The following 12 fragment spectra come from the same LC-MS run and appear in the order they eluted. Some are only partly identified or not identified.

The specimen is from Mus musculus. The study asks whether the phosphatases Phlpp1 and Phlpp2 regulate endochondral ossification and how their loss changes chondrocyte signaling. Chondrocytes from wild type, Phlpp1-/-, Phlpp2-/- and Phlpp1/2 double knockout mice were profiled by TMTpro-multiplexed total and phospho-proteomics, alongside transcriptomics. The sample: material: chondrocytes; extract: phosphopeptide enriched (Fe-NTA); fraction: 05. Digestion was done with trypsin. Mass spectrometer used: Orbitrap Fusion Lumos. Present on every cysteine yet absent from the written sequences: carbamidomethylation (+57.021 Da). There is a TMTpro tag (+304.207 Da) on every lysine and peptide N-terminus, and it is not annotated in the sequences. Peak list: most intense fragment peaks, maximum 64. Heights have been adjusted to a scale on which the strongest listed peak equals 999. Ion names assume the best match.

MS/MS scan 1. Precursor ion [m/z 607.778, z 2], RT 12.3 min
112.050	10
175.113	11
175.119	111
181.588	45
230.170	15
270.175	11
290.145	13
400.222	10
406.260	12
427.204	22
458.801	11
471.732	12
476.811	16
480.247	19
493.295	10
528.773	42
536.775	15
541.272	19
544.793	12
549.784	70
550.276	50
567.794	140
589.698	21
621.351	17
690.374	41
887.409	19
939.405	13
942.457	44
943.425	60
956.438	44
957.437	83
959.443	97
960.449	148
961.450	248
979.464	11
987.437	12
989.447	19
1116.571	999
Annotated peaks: 175.119 (y1), 290.145 (y2), 427.204 (y3), 406.260 (b1), 493.295 (b2), 621.351 (b3), 690.374 (b4-H3PO4), 942.457 (b6-H3PO4), 471.732 (b6-H3PO4²⁺)
Likeliest peptide: TSQS(+79.97)HDR
Reliability: 90%
Calculated monoisotopic mass: 1213.5413 Da
Backbone bonds with an ion: 6 of 6
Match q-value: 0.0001
From protein: Zinc finger CCCH domain-containing protein 13 (Zc3h13, E9Q784)
Protein positions: 405-411
Observed mass: 1213.541 Da

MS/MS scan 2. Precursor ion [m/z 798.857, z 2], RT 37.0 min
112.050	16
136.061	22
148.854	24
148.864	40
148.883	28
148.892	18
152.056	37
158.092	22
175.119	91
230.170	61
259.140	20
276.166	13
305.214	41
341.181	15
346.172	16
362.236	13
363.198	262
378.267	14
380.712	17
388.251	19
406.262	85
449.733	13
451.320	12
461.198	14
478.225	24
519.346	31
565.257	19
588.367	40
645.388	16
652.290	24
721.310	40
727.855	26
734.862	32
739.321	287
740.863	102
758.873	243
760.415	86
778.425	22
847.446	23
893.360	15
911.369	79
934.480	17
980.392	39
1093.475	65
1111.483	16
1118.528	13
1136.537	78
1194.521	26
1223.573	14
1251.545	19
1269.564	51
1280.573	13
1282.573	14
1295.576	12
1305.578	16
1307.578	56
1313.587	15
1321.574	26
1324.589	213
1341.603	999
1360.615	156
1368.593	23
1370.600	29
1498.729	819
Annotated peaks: 175.119 (y1), 276.166 (y2), 363.198 (y3), 478.225 (y4), 565.257 (y5), 652.290 (y6), 739.321 (y7), 911.369 (y9), 406.262 (b1), 519.346 (b2), 158.092 (y1-NH3), 259.140 (y2-NH3), 346.172 (y3-NH3), 461.198 (y4-NH3), 721.310 (y7-H2O), 893.360 (y9-H2O), 980.392 (y10-H3PO4), 1093.475 (y11-H3PO4), 588.367 (b3-H3PO4), 645.388 (b4-H3PO4), 760.415 (b5-H3PO4), 847.446 (b6-H3PO4), 934.480 (b7-H3PO4), 1136.537 (b9-H3PO4), 1223.573 (b10-H3PO4), 378.267 (a1), 305.214 (intact tag)
Likeliest peptide: TLS(+79.97)GDSSSDSTR
Reliability: 99%
Calculated monoisotopic mass: 1595.7001 Da
Backbone bonds with an ion: 10 of 11
From protein: Lysine-specific demethylase 2A (Kdm2a, P59997)
Protein positions: 420-431
Observed mass: 1595.699 Da

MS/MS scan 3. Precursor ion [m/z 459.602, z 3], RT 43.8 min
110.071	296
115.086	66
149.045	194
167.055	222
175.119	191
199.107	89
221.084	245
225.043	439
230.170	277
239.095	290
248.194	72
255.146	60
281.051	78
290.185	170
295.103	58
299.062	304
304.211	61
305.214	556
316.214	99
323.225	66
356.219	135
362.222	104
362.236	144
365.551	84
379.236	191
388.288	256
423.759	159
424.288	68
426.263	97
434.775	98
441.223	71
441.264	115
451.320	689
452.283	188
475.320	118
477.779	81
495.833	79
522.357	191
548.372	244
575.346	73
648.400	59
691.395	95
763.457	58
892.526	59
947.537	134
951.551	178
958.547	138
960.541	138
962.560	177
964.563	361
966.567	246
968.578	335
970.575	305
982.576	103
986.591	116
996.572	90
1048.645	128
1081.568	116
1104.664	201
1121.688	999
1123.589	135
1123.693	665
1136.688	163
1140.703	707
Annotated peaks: 451.320 (y1), 522.357 (y2), 362.236 (b1), 475.320 (b2), 316.214 (b3²⁺), 648.400 (y4-H3PO4), 379.236 (b5-H3PO4²⁺), 305.214 (intact tag)
Likeliest peptide: GLRGS(+79.97)AK
Reliability: 90%
Calculated monoisotopic mass: 1375.7834 Da
Backbone bonds with an ion: 5 of 6
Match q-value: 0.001
From protein: COP9 signalosome complex subunit 7a (Cops7a, Q9CZ04)
Protein positions: 263-269
Observed mass: 1375.784 Da

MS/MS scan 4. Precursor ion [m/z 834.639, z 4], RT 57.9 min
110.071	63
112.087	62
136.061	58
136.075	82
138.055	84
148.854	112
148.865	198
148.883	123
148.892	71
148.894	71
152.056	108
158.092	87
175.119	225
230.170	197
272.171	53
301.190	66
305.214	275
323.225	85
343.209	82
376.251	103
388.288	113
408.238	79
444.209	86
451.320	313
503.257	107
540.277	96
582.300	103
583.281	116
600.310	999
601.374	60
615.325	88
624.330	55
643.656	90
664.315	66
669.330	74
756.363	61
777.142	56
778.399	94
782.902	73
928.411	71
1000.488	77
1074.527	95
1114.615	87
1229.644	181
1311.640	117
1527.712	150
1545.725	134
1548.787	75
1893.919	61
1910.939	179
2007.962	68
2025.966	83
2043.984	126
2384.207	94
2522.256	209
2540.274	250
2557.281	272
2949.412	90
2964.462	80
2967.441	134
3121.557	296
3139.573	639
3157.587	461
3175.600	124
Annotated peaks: 175.119 (y1), 503.257 (y5), 600.310 (y6), 376.251 (b1), 664.315 (b9²⁺), 158.092 (y1-NH3), 582.300 (y6-H2O), 583.281 (y6-NH3), 669.330 (y7-H3PO4), 756.363 (y8-H3PO4), 1527.712 (y16-H3PO4), 1910.939 (y19-H3PO4), 2025.966 (y20-H3PO4), 601.374 (b3-H3PO4), 301.190 (b3-H3PO4²⁺), 408.238 (b5-H3PO4²⁺), 540.277 (b7-H2O²⁺), 1114.615 (b8-H3PO4), 1229.644 (b9-H3PO4), 615.325 (b9-H3PO4²⁺), 2384.207 (b20-H3PO4), 112.087 (imm R-NH3), 305.214 (intact tag)
Likeliest peptide: ARS(+79.97)VDALDDINRPGSTESGRSS(+79.97)PPSSGR
Reliability: 80%
Observed mass: 3334.527 Da

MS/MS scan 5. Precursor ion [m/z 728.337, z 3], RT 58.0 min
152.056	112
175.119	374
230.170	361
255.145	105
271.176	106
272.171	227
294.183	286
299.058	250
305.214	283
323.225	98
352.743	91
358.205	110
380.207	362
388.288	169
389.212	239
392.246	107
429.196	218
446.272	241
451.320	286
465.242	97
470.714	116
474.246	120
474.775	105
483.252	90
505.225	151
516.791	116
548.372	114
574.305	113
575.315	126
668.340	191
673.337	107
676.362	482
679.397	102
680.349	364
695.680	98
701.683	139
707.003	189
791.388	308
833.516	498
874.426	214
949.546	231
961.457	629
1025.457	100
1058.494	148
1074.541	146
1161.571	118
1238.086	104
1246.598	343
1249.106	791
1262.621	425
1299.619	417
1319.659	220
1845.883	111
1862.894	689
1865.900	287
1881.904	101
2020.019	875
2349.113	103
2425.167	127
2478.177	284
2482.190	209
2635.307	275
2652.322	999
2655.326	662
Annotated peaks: 175.119 (y1), 446.272 (y4), 575.315 (y5), 676.362 (y6), 791.388 (y7), 1025.457 (y9), 429.196 (b5²⁺), 271.176 (y2-NH3), 358.205 (y3-NH3), 874.426 (y8-CH4SO), 961.457 (y9-CH4SO), 1074.541 (y10-CH4SO), 1161.571 (y11-CH4SO), 1262.621 (y12-CH4SO), 294.183 (b3-H3PO4²⁺), 380.207 (b5-H3PO4²⁺), 470.714 (b6-H2O²⁺), 474.246 (b7-H3PO4²⁺), 574.305 (b9-H3PO4²⁺), 695.680 (precursor-H3PO4³⁺), 707.003 (precursor-CH4SO³⁺), 305.214 (intact tag)
Likeliest peptide: RGS(+79.97)GDTSISM(+15.99)DTEASIR
Reliability: 98%
Calculated monoisotopic mass: 2181.9898 Da
Backbone bonds with an ion: 7 of 16
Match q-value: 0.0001
From protein: Leucine-rich repeat flightless-interacting protein 1 (Lrrfip1, Q3UZ39)
Protein positions: 86-102
Observed mass: 2181.989 Da

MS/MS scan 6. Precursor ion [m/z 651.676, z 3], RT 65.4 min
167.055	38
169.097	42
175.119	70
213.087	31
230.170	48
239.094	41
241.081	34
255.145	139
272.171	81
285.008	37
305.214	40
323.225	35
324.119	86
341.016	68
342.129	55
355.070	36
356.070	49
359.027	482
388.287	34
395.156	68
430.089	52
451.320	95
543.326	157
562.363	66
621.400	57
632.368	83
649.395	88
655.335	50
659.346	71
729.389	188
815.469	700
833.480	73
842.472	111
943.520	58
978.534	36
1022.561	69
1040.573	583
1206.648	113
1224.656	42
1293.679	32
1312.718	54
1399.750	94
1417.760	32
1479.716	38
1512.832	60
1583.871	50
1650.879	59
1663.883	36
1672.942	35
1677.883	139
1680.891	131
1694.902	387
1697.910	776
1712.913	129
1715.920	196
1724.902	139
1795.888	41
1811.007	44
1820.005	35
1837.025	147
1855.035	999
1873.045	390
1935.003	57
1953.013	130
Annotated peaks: 175.119 (y1), 272.171 (y2), 543.326 (y5), 729.389 (y7), 842.472 (y8), 943.520 (y9), 1040.573 (y10), 562.363 (b2), 649.395 (b3), 255.145 (y2-NH3), 655.335 (y6-NH3), 1022.561 (y10-H2O), 1206.648 (y12-H3PO4), 1293.679 (y13-H3PO4), 632.368 (b3-NH3), 815.469 (b5-H3PO4), 1312.718 (b10-H3PO4), 1399.750 (b11-H3PO4), 1479.716 (b11-H2O), 1512.832 (b12-H3PO4), 1583.871 (b13-H3PO4), 621.400 (a3), 1953.013 (precursor), 305.214 (intact tag)
Likeliest peptide: TRSPS(+79.97)PTLGESLAPR
Reliability: 99%
Calculated monoisotopic mass: 1952.0053 Da
Backbone bonds with an ion: 9 of 14
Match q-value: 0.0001
From protein: Pleckstrin homology-like domain family B member 1 (Phldb1, Q6PDH0)
Protein positions: 518-532
Observed mass: 1952.006 Da

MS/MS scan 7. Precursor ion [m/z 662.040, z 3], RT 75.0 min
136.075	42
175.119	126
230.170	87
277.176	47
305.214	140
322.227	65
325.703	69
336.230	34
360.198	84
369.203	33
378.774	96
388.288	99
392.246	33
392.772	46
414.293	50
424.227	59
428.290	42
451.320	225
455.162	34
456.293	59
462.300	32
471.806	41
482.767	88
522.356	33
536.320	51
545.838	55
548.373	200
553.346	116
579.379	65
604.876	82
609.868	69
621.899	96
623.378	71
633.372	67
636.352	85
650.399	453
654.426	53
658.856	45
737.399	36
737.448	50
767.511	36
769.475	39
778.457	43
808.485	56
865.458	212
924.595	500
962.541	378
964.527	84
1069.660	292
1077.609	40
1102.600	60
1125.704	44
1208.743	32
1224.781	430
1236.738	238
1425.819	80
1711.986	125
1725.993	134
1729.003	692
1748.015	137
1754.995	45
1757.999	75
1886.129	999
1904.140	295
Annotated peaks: 175.119 (y1), 456.293 (y4), 553.346 (y5), 277.176 (y5²⁺), 650.399 (y6), 325.703 (y6²⁺), 778.457 (y7), 962.541 (y9), 336.230 (b3²⁺), 392.772 (b4²⁺), 428.290 (b5²⁺), 536.320 (y5-NH3), 633.372 (y6-NH3), 1425.819 (y14-H3PO4), 654.426 (b3-NH3), 767.511 (b4-NH3), 924.595 (b6-H3PO4), 1102.600 (b7-NH3), 1236.738 (b9-H3PO4), 658.856 (b9-H2O²⁺), 305.214 (intact tag)
Likeliest peptide: RPLIAS(+79.97)PSQPPPALR
Reliability: 98%
Calculated monoisotopic mass: 1983.0991 Da
Backbone bonds with an ion: 9 of 14
From protein: E3 ubiquitin-protein ligase UHRF1 (Uhrf1, Q8VDF2)
Protein positions: 284-298
Observed mass: 1983.098 Da

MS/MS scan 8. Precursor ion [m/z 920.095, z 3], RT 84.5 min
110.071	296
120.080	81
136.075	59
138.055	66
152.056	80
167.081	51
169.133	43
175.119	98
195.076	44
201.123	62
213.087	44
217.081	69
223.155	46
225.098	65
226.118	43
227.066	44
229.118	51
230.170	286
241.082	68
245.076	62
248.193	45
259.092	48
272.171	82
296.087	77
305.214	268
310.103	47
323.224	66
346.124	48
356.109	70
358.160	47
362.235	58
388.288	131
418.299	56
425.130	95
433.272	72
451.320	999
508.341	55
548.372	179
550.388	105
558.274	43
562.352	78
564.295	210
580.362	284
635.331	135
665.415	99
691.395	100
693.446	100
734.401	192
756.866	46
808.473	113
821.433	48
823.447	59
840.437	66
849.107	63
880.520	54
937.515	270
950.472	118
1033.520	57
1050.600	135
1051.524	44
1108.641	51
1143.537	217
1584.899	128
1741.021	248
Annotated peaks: 451.320 (y1), 580.362 (y2), 693.446 (y3), 808.473 (y4), 937.515 (y5), 1050.600 (y6), 362.235 (b1), 564.295 (b3), 635.331 (b4), 734.401 (b5), 821.433 (b6), 950.472 (b7), 1051.524 (b8), 562.352 (y2-H2O), 1033.520 (b8-H2O), 201.123 (internal-DL-CO), 217.081 (internal-SE), 227.066 (internal-ED-H2O), 229.118 (internal-DL), 245.076 (internal-ED), 358.160 (internal-IED), 110.071 (imm H), 305.214 (intact tag)
Likeliest peptide: GSDAVSETSS(+79.97)VS(+79.97)HIEDLEK
Reliability: 40%
Competing matches: GSDAVSETS(+79.97)S(+79.97)VSHIEDLEK, probability 25%; GSDAVSETS(+79.97)SVS(+79.97)HIEDLEK, probability 25%
From protein: Pyridoxal-dependent decarboxylase domain-containing protein 1 (Pdxdc1, Q99K01)
Protein positions: 713-731
Observed mass: 2757.263 Da

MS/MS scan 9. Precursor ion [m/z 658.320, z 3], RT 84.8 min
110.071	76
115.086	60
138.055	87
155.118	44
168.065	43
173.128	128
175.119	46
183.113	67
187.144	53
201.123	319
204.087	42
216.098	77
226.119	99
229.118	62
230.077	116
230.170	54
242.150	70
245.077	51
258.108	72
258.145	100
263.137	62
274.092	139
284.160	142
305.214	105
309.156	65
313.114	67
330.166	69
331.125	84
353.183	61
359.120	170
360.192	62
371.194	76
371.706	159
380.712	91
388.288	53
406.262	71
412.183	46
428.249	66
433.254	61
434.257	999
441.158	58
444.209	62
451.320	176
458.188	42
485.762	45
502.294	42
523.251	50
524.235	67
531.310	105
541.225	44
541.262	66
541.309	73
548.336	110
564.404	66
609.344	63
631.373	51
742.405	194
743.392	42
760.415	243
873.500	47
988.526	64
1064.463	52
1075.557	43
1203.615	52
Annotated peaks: 434.257 (b1), 531.310 (b2), 760.415 (b4), 873.500 (b5), 988.526 (b6), 1075.557 (b7), 1203.615 (b8), 201.123 (y2-H3PO4), 742.405 (b4-H2O), 743.392 (b4-NH3), 406.262 (a1), 631.373 (a3), 313.114 (internal-DSQ-H2O), 330.166 (internal-TLD), 331.125 (internal-DSQ), 353.183 (internal-IQE-H2O), 371.194 (internal-IQE), 444.209 (internal-LDSQ), 305.214 (intact tag)
Likeliest peptide: EPQTLDSQIQETS(+79.97)I
Reliability: 85%
Competing matches: EPQTLDSQIQET(+79.97)SI, probability 15%
Calculated monoisotopic mass: 1971.9363 Da
Backbone bonds with an ion: 7 of 13
From protein: Microtubule-associated protein 4 (Map4, P27546)
Protein positions: 1112-1125
Observed mass: 1971.938 Da

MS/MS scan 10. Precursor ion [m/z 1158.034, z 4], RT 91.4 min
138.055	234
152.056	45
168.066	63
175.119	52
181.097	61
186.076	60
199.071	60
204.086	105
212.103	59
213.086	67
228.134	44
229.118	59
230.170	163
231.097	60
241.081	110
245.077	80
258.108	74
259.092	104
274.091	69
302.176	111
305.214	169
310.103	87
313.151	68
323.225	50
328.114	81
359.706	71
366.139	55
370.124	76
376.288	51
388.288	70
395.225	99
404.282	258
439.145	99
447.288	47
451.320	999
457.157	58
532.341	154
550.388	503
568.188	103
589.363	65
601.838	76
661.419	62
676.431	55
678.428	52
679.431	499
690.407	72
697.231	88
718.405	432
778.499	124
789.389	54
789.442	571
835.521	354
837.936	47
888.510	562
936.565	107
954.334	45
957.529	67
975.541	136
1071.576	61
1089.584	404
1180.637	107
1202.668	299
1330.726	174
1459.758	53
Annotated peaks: 451.320 (y1), 550.388 (y2), 679.431 (y3), 778.499 (y4), 835.521 (y5), 936.565 (y6), 1180.637 (y8), 404.282 (b1), 532.341 (b2), 589.363 (b3), 718.405 (b4), 789.442 (b5), 888.510 (b6), 975.541 (b7), 1089.584 (b8), 1202.668 (b9), 1330.726 (b10), 1459.758 (b11), 661.419 (y3-H2O), 957.529 (b7-H2O), 1071.576 (b8-H2O), 376.288 (a1), 690.407 (a4), 213.086 (internal-ET-H2O), 228.134 (internal-NI), 229.118 (internal-EV), 231.097 (internal-ET), 241.081 (internal-EE-H2O), 245.077 (internal-DE), 258.108 (internal-QE), 259.092 (internal-EE), 305.214 (intact tag)
Likeliest peptide: VQGEAVSNIQENTQT(+79.97)PTVQEES(+79.97)EEEEVDETGVEVK
Reliability: 50%
Competing matches: VQGEAVSNIQENTQT(+79.97)PT(+79.97)VQEESEEEEVDETGVEVK, probability 25%; VQGEAVSNIQENTQTPT(+79.97)VQEES(+79.97)EEEEVDETGVEVK, probability 10%; VQGEAVSNIQENT(+79.97)QT(+79.97)PTVQEESEEEEVDETGVEVK, probability 5%
From protein: Nascent polypeptide-associated complex subunit alpha (Naca, Q60817)
Protein positions: 145-179
Observed mass: 4628.107 Da

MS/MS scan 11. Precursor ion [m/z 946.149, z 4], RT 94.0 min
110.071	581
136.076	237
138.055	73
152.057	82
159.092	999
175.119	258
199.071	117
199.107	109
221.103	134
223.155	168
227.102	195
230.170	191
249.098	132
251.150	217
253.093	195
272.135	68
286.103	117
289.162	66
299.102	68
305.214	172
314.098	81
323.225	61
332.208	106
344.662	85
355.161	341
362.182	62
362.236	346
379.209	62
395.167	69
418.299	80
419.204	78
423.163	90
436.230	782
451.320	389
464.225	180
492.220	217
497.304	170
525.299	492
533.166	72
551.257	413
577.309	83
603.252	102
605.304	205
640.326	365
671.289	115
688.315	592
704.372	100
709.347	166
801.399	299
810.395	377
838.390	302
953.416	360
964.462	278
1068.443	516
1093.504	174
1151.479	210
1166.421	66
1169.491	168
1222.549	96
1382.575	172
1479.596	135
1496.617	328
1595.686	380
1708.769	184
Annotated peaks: 175.119 (y1), 289.162 (y2), 436.230 (y3), 551.257 (y4), 688.315 (y5), 344.662 (y5²⁺), 801.399 (y6), 964.462 (y7), 1093.504 (y8), 1222.549 (y9), 1382.575 (y10), 1496.617 (y11), 1595.686 (y12), 1708.769 (y13), 362.236 (b1), 525.299 (b2), 640.326 (b3), 1166.421 (b7), 272.135 (y2-NH3), 419.204 (y3-NH3), 671.289 (y5-NH3), 1479.596 (y11-NH3), 709.347 (b4-H3PO4), 838.390 (b5-H3PO4), 953.416 (b6-H3PO4), 1068.443 (b7-H3PO4), 1169.491 (b8-H3PO4), 497.304 (a2), 199.107 (internal-EP-CO), 223.155 (internal-HL-CO), 227.102 (internal-EP), 251.150 (internal-HL), 253.093 (internal-HD), 355.161 (internal-PEQ), 379.209 (internal-QHL), 395.167 (internal-EQH), 492.220 (internal-PEQH), 533.166 (internal-NCEE), 605.304 (internal-PEQHL), 704.372 (internal-PEQHLV), 110.071 (imm H), 136.076 (imm Y), 159.092 (imm W), 305.214 (intact tag)
Likeliest peptide: GYDS(+79.97)EDDTWEPEQHLVNCEEYIHDFNR
Reliability: 99%
Calculated monoisotopic mass: 3780.5637 Da
Backbone bonds with an ion: 17 of 26
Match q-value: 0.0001
From protein: Chromodomain Y-like protein (Cdyl, Q9WTK2)
Protein positions: 80-106
Observed mass: 3780.567 Da

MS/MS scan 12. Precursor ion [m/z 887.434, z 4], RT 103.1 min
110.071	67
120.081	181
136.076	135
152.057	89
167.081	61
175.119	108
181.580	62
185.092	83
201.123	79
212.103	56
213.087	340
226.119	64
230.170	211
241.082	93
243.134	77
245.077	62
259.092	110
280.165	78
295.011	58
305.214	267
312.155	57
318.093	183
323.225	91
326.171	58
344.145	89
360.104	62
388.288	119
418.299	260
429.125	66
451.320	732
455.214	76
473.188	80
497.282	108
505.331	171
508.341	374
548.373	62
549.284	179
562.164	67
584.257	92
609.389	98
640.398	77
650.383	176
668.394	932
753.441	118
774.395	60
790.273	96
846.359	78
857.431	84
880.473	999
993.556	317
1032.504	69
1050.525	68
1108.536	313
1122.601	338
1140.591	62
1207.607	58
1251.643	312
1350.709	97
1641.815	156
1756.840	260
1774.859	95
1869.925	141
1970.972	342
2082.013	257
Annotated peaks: 451.320 (y1), 508.341 (y2), 609.389 (y3), 753.441 (y5), 418.299 (b1), 505.331 (b2), 668.394 (b3), 880.473 (b5), 993.556 (b6), 1122.601 (b7), 1251.643 (b8), 1350.709 (b9), 1140.591 (y10-H3PO4), 1641.815 (y14-H3PO4), 1756.840 (y15-H3PO4), 1869.925 (y16-H3PO4), 1970.972 (y17-H3PO4), 650.383 (b3-H2O), 640.398 (a3), 185.092 (internal-PD-CO), 213.087 (internal-PD), 241.082 (internal-EE-H2O), 243.134 (internal-LE), 259.092 (internal-EE), 326.171 (internal-PDL), 344.145 (internal-LDD), 455.214 (internal-PDLE), 584.257 (internal-PDLEE), 120.081 (imm F), 136.076 (imm Y), 305.214 (intact tag)
Likeliest peptide: ISYPDLEEVQTLDDTERGS(+79.97)GGFGSTGK
Reliability: 70%
Competing matches: ISYPDLEEVQTLDDT(+79.97)ERGSGGFGSTGK, probability 20%
From protein: Deoxyuridine 5'-triphosphate nucleotidohydrolase (Dut, Q9CQ43)
Protein positions: 135-161
Observed mass: 3545.707 Da